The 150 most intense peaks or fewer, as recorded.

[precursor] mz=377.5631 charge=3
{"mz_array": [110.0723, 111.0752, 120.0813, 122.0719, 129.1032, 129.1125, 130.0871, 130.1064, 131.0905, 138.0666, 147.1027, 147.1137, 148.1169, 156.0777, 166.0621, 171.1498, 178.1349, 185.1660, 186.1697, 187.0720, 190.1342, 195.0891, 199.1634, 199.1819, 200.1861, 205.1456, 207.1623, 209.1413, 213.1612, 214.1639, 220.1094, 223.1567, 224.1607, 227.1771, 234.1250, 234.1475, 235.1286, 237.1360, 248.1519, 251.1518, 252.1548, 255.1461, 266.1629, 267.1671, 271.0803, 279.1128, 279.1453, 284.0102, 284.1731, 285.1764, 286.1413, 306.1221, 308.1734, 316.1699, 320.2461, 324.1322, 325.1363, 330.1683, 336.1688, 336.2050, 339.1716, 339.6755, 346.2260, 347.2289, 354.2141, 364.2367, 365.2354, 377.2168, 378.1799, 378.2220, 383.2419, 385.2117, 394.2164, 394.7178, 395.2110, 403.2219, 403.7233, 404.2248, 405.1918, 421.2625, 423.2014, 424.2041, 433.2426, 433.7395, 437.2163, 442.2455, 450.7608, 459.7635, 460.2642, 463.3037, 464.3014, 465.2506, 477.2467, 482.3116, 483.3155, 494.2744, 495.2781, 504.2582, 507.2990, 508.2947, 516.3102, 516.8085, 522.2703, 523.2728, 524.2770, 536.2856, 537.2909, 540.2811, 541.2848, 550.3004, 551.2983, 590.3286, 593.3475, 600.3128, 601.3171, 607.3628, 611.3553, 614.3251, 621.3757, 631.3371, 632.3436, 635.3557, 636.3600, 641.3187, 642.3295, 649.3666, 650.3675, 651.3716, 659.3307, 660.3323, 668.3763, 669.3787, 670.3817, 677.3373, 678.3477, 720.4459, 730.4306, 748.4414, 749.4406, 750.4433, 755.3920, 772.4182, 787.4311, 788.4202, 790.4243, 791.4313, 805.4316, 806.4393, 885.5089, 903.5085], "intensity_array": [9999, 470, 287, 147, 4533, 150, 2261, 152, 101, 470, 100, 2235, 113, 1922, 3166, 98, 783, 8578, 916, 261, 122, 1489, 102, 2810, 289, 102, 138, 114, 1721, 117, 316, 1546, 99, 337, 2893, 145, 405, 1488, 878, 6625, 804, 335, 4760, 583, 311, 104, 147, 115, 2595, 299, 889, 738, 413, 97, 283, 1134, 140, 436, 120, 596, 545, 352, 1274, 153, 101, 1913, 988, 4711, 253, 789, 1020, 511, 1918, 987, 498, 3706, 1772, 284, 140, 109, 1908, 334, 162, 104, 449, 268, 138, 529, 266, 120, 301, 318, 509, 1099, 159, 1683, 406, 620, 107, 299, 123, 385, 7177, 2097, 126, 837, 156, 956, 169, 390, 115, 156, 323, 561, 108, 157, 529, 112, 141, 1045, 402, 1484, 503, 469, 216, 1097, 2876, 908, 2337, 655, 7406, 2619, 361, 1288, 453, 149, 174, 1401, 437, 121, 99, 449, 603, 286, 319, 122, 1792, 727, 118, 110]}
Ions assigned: 110.0723 is imm H, 111.0752 is imm H isotope, 129.1032 is y1-H2O, 130.0871 is y1-NH3, 130.1064 is y1-H2O isotope, 131.0905 is y1-NH3 isotope, 147.1137 is y1, 148.1169 is y1 isotope, 185.1660 is a2, 186.1697 is a2 isotope, 187.0720 is GE internal, 195.0891 is HG internal, 199.1819 is LI-CO internal, 200.1861 is LI-CO internal isotope, 209.1413 is VH-CO internal, 213.1612 is b2, 214.1639 is b2 isotope, 223.1567 is IH-CO internal, 224.1607 is IH-CO internal isotope, 227.1771 is LI internal, 237.1360 is VH internal, 251.1518 is IH internal, 252.1548 is IH internal isotope, 266.1629 is y2-H2O, 267.1671 is y2-H2O isotope, 284.1731 is y2, 285.1764 is y2 isotope, 286.1413 is GEV internal, 306.1221 is HGE-H2O internal, 308.1734 is IHG internal, 324.1322 is HGE internal, 325.1363 is HGE internal isotope, 336.2050 is VVH internal, 364.2367 is LIH internal, 383.2419 is y3, 385.2117 is GEVV internal, 394.2164 is y7-H2O++, 394.7178 is y7-H2O++ isotope, 403.2219 is y7++, 403.7233 is y7++ isotope, 404.2248 is y7++ 2nd isotope, 423.2014 is HGEV internal, 424.2041 is HGEV internal isotope, 437.2163 is IHGE internal, 450.7608 is y8-H2O++, 459.7635 is y8++, 460.2642 is y8++ isotope, 463.3037 is b4, 464.3014 is y4-H2O, 465.2506 is EVVH internal, 482.3116 is y4, 483.3155 is y4 isotope, 507.2990 is y9-H2O++, 516.3102 is y9++, 593.3475 is y5-H2O, 611.3553 is y5, 621.3757 is a6, 649.3666 is b6, 650.3675 is y6-H2O, 651.3716 is y6-H2O isotope, 668.3763 is y6, 669.3787 is y6 isotope, 670.3817 is y6 2nd isotope, 720.4459 is a7, 730.4306 is b7-H2O, 748.4414 is b7, 749.4406 is b7 isotope, 750.4433 is b7 2nd isotope, 787.4311 is y7-H2O, 805.4316 is y7, 806.4393 is y7 isotope
Best match: VLIHGEVVHK
Estimated probability: 99%
Mods: none
Formula: C52H87N15O13
Precursor error: +5.9 ppm
Explained intensity: 66%
Taxon: Homo sapiens
Residues whose order the peaks leave open: none

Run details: The sample analysed here came from Homo sapiens. Peptide fragmentation: HCD.